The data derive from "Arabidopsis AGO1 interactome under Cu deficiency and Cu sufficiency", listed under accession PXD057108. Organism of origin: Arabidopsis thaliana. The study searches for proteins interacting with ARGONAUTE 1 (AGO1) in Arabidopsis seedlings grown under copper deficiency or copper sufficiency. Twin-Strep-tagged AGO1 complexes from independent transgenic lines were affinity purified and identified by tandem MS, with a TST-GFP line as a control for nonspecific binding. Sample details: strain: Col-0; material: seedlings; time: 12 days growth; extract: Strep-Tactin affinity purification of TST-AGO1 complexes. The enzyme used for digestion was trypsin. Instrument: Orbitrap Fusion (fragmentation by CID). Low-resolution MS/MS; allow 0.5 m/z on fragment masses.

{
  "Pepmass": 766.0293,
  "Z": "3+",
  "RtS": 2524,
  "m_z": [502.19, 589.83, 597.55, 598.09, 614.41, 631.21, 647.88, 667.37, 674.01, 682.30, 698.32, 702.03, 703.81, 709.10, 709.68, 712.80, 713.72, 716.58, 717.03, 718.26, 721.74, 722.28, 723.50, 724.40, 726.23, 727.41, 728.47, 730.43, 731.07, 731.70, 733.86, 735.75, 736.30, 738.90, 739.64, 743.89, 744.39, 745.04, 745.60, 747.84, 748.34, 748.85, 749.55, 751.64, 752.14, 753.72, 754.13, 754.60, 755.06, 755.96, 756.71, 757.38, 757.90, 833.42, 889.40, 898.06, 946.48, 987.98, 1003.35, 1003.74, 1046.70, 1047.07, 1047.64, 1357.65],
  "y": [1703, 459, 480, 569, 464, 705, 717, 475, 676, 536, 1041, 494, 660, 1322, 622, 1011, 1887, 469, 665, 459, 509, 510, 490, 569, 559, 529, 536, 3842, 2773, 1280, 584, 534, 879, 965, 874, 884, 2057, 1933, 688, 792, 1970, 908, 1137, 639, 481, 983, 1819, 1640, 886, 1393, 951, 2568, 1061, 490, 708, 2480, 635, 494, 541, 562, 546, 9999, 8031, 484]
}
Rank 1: DGSHLANGSANGLVGNNSEPVMR
ID confidence: 90%
Modifications: none
Formula: C92H150N32O35S
Precursor mass error: -0.1 ppm
Explained intensity: 8%
Bond coverage: 3 of 22
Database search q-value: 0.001
Peak labels: 898.06 -> b19²⁺; 502.19 -> y4; 631.21 -> y5; 1003.35 -> y9; 833.42 -> b18²⁺